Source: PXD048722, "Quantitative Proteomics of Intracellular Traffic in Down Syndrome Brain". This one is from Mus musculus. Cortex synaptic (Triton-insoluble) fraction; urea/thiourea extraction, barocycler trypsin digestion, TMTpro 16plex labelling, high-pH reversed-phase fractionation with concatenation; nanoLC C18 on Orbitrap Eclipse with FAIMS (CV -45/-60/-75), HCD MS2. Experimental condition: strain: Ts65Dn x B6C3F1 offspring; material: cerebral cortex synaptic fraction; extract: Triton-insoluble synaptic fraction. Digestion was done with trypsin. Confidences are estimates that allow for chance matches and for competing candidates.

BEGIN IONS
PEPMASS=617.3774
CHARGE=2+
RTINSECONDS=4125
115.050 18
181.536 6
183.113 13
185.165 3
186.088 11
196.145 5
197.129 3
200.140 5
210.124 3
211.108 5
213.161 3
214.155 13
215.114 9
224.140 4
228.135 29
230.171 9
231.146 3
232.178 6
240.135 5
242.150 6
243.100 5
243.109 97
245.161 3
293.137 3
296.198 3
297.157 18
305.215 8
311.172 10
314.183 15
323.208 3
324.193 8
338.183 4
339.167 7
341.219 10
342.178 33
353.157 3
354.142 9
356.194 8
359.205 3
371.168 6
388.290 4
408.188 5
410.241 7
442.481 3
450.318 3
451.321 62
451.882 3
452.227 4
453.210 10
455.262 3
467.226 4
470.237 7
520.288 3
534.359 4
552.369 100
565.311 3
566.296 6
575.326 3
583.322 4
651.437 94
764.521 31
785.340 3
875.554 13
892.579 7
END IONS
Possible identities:
#1 GGQVQIVTK[+304.2071] (99%)
Molecular formula: C48[13C]7H97N13[15N]2O16
Precursor mass error: -0.9 ppm
Taxon: Mus musculus
Neutral mass: 1232.740 Da
Order not shown by the fragments: none
Identified fragments:
552.37  y2
243.11  b3
651.44  y3
451.32  y1
342.18  b4
764.52  y4
228.14  int(QV)
115.05  b2
314.18  a4
875.55  y5-NH3
214.16  int(QI-CO)
186.09  int(GQ)
453.21  b5-NH3
341.22  int(VQI)
215.11  a3
356.19  int(QVQ)
305.22  whole tag
470.24  b5
892.58  y5
242.15  int(QI)
566.30  b6-NH3
200.14  int(QV-CO)
583.32  b6
534.36  y2-H2O
452.23  b5-H2O
565.31  b6-H2O
213.16  int(IV)
185.17  int(IV-CO)